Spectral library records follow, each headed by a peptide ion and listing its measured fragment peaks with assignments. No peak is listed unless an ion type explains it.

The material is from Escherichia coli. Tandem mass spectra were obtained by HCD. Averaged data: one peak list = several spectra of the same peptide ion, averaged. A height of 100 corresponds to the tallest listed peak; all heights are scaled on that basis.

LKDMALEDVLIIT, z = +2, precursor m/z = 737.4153
<pre>
> 102.055 12 y1-H2O
> 104.053 12 M immonium
> 120.066 15 y1
> 157.134 7 internal AL-CO
> 185.129 6 internal AL
> 185.165 17 internal VL-CO
> 187.108 9 internal DV-CO
> 213.160 11 internal VL
> 215.104 8 internal DV
> 215.139 21 y2-H2O
> 233.149 60 y2
> 242.186 7 b2
> 243.133 8 internal LE
> 244.130 12 internal KD
> 318.111 7 internal DMA
> 328.187 10 internal DVL
> 344.145 5 internal EDV
> 357.214 6 b3
> 431.195 6 internal DMAL
> 441.268 5 internal DVLI
> 458.725 8 b8²⁺
> 508.258 8 b9²⁺
> 559.290 13 b5
> 672.375 19 b6
> 801.419 12 b7
> 916.443 25 b8
> 997.508 7 b9-H2O
> 1015.512 70 b9
> 1100.603 7 a10
> 1110.587 9 b10-H2O
> 1128.596 100 b10
> 1241.679 45 b11
</pre>
Probability correct: 0.99

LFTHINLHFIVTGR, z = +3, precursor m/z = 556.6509
<pre>
> 120.081 100 F immonium
> 158.093 8 y1-NH3
> 175.120 27 y1
> 183.114 4 internal VT-H2O
> 185.166 11 internal IV-CO
> 201.124 12 internal VT
> 211.120 5 internal TH-CO
> 213.161 6 internal IV
> 215.115 4 y2-NH3
> 232.142 5 y2
> 233.166 52 a2
> 239.115 32 internal TH
> 261.161 20 b2
> 285.136 5 internal HF
> 316.163 8 y3-NH3
> 333.190 14 y3
> 352.200 11 internal THI
> 386.184 6 internal FTH
> 415.239 15 y7²⁺
> 432.260 39 y4
> 436.254 13 y11³⁺
> 466.247 9 internal THIN
> 471.270 5 a4
> 499.268 8 b4
> 528.805 8 y9²⁺
> 545.344 53 y5
> 585.347 21 y10²⁺
> 612.356 5 b5
> 653.878 21 y11²⁺
> 692.412 66 y6
> 726.398 12 b6
> 829.472 23 y7
> 839.482 15 b7
> 942.562 9 y8
> 1056.600 27 y9
> 1169.688 14 y10
</pre>
Probability correct: 0.99

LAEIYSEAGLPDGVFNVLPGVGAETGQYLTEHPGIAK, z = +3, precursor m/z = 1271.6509
<pre>
> 262.119 5 internal FN
> 270.108 4 internal PDG
> 314.171 37 b3
> 369.177 9 internal PDGV
> 399.260 7 a4
> 427.256 11 b4
> 477.235 9 internal AEIY
> 485.310 30 y5
> 516.246 7 internal PDGVF
> 562.324 4 a5
> 590.319 6 b5
> 622.371 11 y6
> 630.282 12 internal PDGVFN
> 788.386 5 b7-H2O
> 806.395 6 b7
> 836.420 6 y16²⁺
> 852.462 14 y8
> 877.430 6 b8
> 916.440 11 b9-H2O
> 934.453 22 b9
> 954.487 6 y19-NH3²⁺
> 962.993 45 y19²⁺
> 965.543 7 y9
> 1019.537 12 y20²⁺
> 1029.526 7 b10-H2O
> 1047.538 11 b10
> 1128.606 8 y10
> 1277.672 6 y25²⁺
> 1313.691 11 y12
> 1375.202 6 y27-NH3²⁺
> 1383.710 33 y27²⁺
> 1414.731 10 y13
> 1543.773 8 y14
> 1671.837 28 y16
> 1827.925 7 y18
> 1906.970 6 y19-H2O
> 1924.982 100 y19
> 2038.070 19 y20
</pre>
Probability correct: 0.99

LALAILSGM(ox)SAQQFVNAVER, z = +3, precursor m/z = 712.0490
<pre>
> 120.079 44 F immonium
> 157.132 32 a2
> 171.112 12 internal AV
> 173.126 34 internal LS-CO
> 175.118 25 y1
> 183.111 11 internal LS-H2O
> 201.121 33 internal LS
> 227.172 13 internal IL
> 229.116 29 y4-NH3²⁺
> 304.161 24 y2
> 341.251 26 a4
> 369.246 82 b4
> 403.228 23 y3
> 405.173 17 internal LSGM(ox)
> 454.335 22 a5
> 474.264 26 y4
> 482.328 34 b5
> 588.304 95 y5
> 687.371 78 y6
> 834.437 100 y7
> 962.494 64 y8
> 1073.530 16 y9-NH3
> 1090.548 48 y9
> 1161.583 21 y10
> 1248.625 22 y11
</pre>
Probability correct: 0.99